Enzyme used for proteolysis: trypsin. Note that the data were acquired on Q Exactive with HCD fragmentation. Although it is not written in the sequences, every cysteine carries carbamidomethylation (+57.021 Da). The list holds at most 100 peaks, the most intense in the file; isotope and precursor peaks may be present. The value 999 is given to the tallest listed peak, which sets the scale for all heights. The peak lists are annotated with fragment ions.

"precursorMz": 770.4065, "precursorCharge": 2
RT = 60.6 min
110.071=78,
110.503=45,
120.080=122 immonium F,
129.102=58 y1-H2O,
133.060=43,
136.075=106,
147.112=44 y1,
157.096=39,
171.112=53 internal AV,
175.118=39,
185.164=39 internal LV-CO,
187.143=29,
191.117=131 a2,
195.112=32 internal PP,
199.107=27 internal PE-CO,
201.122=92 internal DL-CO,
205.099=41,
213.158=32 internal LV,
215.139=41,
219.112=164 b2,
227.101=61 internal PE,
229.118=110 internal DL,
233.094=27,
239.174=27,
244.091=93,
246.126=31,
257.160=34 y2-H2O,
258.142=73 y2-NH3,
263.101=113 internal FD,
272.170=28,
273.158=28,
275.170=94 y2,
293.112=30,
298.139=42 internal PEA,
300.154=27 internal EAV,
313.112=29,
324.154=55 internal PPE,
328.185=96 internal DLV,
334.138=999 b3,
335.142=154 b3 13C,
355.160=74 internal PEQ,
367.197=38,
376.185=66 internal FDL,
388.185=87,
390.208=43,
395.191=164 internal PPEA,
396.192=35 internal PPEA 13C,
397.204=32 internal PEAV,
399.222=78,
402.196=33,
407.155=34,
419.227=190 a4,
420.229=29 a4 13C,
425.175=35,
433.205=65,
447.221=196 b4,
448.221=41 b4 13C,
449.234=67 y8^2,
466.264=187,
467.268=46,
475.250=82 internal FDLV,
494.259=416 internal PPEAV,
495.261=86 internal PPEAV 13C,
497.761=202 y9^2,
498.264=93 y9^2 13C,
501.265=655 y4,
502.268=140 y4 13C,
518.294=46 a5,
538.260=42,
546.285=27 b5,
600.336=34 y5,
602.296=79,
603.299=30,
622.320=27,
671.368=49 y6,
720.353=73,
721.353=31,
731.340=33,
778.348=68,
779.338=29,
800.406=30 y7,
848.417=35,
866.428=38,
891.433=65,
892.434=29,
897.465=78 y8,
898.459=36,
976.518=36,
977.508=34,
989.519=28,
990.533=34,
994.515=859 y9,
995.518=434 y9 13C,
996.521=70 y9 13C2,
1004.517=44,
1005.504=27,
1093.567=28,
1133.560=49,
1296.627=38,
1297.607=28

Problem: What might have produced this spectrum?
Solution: AFDLVPPEAVPEQK [confident, 99%]
Likely co-fragmented peptide: DQYELLCLDNTR (2+), giving y1 175.118, b2 244.091, y3 390.208, b3 407.155, y6 778.348, y7 891.433, y8 1004.517, y9 1133.560, y10 1296.627